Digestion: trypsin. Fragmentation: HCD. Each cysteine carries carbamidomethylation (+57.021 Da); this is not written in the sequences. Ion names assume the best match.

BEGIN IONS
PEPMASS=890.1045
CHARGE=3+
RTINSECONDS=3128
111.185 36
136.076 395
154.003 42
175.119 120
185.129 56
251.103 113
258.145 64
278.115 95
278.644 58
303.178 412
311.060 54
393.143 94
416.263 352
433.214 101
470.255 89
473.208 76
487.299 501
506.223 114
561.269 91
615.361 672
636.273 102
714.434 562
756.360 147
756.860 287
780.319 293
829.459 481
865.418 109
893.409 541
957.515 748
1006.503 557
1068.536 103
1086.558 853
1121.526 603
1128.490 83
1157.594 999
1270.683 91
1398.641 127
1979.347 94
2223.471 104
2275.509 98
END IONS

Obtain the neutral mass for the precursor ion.
(m/z − 1.00728) × 3 = 2667.292 Da.

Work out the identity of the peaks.
175.119 → y1 +R
303.178 → y2 +Q
416.263 → y3 +L
487.299 → y4 +A
615.361 → y5 +Q
714.434 → y6 +V
829.459 → y7 +D
957.515 → y8 +Q
1086.558 → y9 +E
1157.594 → y10 +A
1270.683 → y11 +L
473.208 → b5
636.273 → b6 +Y
780.319 → b8 +SG
893.409 → b9 +I
1006.503 → b10 +I
1121.526 → b11 +D
561.269 → b11(2+)
1398.641 → b13 +YN
756.360 → b14(2+) +L
470.255 → y8-H2O(2+)
1068.536 → y9-H2O
865.418 → a9
185.129 → internal LA
251.103 → internal SY
258.145 → internal SGI
278.115 → internal YN
393.143 → internal DYN
506.223 → internal IDYN
136.076 → Y immonium

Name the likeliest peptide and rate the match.
GGRDSYSGIIDYNLAEQDVQALQR
ID confidence: 99%